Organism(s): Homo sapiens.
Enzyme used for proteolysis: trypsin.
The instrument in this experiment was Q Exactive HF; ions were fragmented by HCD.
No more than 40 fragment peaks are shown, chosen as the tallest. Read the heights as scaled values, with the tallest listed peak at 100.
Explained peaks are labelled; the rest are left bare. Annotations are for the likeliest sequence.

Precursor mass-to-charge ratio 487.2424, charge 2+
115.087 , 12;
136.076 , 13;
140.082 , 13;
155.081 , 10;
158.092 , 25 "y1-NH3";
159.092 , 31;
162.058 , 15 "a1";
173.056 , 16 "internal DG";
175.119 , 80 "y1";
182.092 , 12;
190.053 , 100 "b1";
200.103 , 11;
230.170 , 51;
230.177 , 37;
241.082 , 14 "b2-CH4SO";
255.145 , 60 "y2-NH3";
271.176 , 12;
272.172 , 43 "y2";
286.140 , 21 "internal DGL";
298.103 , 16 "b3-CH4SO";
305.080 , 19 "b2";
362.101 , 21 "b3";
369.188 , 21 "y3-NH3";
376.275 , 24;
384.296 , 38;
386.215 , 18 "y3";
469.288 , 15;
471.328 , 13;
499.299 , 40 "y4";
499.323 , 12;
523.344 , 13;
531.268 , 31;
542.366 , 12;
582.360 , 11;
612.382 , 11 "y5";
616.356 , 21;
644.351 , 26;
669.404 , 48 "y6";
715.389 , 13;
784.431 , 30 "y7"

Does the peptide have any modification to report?
The answer is yes: acetylation on the N-terminus and oxidation on M1.

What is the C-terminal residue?
Arginine, i.e. R.

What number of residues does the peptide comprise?
It has 8 residues.

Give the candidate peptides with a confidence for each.
1. [+42.0106]-M[+15.9949]DGLLNPR: 99%

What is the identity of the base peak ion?
The identity of the m/z 190.053 peak is b1: the first residue (M), charge 1+.